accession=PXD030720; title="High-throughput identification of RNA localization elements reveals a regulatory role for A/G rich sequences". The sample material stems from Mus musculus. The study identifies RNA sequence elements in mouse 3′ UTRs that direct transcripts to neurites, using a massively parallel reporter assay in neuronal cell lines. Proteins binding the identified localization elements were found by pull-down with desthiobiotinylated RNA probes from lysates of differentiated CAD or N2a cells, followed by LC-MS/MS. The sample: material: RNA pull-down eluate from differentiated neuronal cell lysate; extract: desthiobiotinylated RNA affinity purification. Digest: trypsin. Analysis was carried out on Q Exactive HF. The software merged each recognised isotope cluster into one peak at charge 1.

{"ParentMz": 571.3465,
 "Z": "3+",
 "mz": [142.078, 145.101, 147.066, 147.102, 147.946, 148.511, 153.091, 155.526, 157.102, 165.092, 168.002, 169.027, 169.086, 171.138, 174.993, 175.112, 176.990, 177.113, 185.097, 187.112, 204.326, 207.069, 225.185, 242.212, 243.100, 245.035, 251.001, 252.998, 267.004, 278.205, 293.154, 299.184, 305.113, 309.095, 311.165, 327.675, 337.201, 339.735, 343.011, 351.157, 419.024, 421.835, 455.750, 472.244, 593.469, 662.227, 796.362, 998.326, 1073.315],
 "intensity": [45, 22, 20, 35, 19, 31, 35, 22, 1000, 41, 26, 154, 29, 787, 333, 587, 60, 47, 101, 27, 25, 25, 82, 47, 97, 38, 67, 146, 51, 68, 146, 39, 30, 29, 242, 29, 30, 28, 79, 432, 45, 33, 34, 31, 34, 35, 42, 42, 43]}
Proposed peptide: LQLPILLPLGGQFFR 60%; alternatively LRNKHEFTILVTLK 15%
Neutral mass: 1711.018 Da
Assignments for the leading candidate: 327.675 is y(5)++